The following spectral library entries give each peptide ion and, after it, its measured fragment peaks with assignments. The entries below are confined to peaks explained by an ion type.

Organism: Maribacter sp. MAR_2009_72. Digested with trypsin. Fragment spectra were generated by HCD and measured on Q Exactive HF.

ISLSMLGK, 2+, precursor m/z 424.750
84.081: 6% imm K-NH3, 86.097: 100% imm L/I,
104.053: 3% imm M, 129.102: 8% y1-H2O,
130.086: 2% y1-NH3, 147.113: 5% y1,
171.112: 1% internal LG, 173.129: 10% a2,
186.124: 1% y2-H2O, 201.124: 8% b2,
204.134: 5% y2, 317.218: 5% y3,
368.210: 3% y7++, 419.193: 1% internal SLSM,
448.259: 2% y4, 535.289: 5% y5,
648.379: 8% y6, 735.412: 9% y7
ID confidence: 99%

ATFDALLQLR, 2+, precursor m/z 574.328
84.045: 16% imm Q-NH3, 86.097: 100% imm L/I,
120.081: 91% imm F, 145.097: 17% a2,
155.082: 8% b2-H2O, 157.134: 6% internal AL-CO,
173.092: 20% b2, 175.119: 17% y1,
185.129: 5% internal AL, 221.128: 10% internal TF-CO,
235.109: 6% internal FD-CO, 249.122: 5% internal TF,
263.102: 11% internal FD, 288.203: 6% y2,
300.157: 4% internal DAL, 302.150: 5% b3-H2O,
334.140: 9% internal FDA, 364.149: 4% internal TFD,
416.263: 13% y3, 417.177: 5% b4-H2O,
529.346: 28% y4, 642.431: 25% y5,
713.467: 34% y6, 828.493: 36% y7,
975.560: 24% y8
ID confidence: 99%

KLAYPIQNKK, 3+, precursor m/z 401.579
84.081: 100% imm K-NH3, 86.097: 50% imm L/I,
101.071: 10% imm Q, 101.107: 5% a1,
129.102: 69% y1-H2O, 130.086: 13% y1-NH3,
136.075: 61% imm Y, 147.112: 19% y1,
185.128: 6% internal LA, 243.145: 4% internal NK,
250.644: 6% y4-NH3++, 275.207: 7% y2,
296.196: 6% b3-NH3, 364.226: 26% y6++,
371.203: 4% internal QNK, 389.247: 11% y3,
395.904: 6% p-NH3+++, 445.757: 4% y7++,
448.289: 4% a4, 459.258: 21% b4-NH3,
476.286: 51% b4, 499.296: 17% y4-H2O,
500.283: 27% y4-NH3, 517.304: 20% y4,
545.342: 4% a5, 573.337: 11% b5,
630.389: 13% y5, 710.411: 3% y6-NH3,
727.444: 18% y6
ID confidence: 99%